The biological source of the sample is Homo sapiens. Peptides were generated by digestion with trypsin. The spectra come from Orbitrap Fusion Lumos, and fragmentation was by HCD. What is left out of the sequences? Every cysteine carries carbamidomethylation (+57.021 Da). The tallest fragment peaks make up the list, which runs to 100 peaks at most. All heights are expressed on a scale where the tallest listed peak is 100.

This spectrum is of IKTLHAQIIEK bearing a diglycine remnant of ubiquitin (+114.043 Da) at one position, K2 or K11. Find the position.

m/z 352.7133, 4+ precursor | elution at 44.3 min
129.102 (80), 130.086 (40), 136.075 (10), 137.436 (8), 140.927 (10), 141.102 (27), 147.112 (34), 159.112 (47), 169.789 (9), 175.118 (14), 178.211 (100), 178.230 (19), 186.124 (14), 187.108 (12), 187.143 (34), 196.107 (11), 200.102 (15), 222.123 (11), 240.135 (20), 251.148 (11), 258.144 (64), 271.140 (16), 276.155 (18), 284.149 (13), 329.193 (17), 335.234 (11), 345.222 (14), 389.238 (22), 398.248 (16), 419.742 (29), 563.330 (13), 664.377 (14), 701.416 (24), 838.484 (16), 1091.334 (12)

The modification sits at K2, so the peptide is IK(+114.04)TLHAQIIEK. When tested against y1 at 147.112, y7^2 at 419.742 and y6 at 701.416, the placement at K2 holds and the placement at K11 does not.

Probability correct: 99%
What each peak is: {"147.112": "y1", "276.155": "y2", "389.238": "y3", "701.416": "y6", "838.484": "y7", "419.742": "y7^2", "129.102": "y1-18", "130.086": "y1-17", "258.144": "y2-18"}